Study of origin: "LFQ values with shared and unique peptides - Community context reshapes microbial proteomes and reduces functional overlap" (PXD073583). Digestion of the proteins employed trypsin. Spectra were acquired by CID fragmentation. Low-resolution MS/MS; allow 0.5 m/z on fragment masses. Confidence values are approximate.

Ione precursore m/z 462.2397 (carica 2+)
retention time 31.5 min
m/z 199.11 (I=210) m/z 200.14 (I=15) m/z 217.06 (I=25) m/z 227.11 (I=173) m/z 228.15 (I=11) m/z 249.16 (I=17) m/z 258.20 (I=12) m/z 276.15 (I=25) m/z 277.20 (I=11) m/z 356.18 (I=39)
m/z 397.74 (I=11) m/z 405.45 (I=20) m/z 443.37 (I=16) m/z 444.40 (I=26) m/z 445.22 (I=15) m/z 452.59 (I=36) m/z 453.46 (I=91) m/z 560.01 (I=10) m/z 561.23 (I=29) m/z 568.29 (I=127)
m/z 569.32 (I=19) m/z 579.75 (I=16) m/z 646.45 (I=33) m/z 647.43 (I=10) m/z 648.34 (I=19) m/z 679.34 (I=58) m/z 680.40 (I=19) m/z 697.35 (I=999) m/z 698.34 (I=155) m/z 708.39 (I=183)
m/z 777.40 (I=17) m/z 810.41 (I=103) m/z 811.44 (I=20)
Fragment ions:
ion	m/z
a2	199.11
b2	227.11
y2	276.15
b3	356.18
precursor-H2O(2+)	453.46
y4	568.29
y4 M+1	569.32
b5	648.34
y5-H2O	679.34
y5-H2O M+1	680.40
y5	697.35
y5 M+1	698.34
b6	777.40
y6	810.41
y6 M+1	811.44
Best candidate: LLEYEEK, very strong
Mods: none | Intensity explained: 81% | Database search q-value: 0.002 | From protein: Dihydroxy-acid dehydratase (ilvD, A0A1M5PMW5) | Residues: 177-183 | Neutral mass: 922.465 Da | Residues whose order the peaks leave open: Y4-E5